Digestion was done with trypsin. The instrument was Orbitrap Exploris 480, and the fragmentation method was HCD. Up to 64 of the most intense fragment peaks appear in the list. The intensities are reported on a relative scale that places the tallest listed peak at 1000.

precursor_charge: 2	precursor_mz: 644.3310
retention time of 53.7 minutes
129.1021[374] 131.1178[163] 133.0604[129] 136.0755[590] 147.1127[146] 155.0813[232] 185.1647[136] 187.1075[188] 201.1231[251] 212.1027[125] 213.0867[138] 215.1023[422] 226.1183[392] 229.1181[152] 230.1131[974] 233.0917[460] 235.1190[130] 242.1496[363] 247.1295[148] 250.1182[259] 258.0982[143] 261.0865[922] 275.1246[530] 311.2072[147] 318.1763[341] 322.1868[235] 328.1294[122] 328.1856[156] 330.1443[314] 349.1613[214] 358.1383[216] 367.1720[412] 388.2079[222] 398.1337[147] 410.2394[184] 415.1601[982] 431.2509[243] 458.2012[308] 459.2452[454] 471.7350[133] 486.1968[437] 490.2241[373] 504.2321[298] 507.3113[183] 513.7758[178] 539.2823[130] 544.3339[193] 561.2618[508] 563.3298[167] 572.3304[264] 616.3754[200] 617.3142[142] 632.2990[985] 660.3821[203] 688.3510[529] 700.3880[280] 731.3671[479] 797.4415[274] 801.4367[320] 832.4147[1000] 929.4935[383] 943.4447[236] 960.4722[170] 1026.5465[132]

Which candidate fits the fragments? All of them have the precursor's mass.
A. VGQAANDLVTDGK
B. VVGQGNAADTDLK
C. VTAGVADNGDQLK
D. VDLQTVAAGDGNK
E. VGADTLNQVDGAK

VDLQTVAAGDGNK, choice D.

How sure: 99%
Peak annotations:
- y1-18, 129.1021
- y1, 147.1127
- a2, 187.1075
- b2, 215.1023
- internal VAA, 242.1496
- y3, 318.1763
- b3, 328.1856
- y10-18^2, 471.7350
- y5, 490.2241
- b5-18, 539.2823
- y6, 561.2618
- y7, 632.2990
- y8, 731.3671
- y9, 832.4147
- y10-17, 943.4447
- y10, 960.4722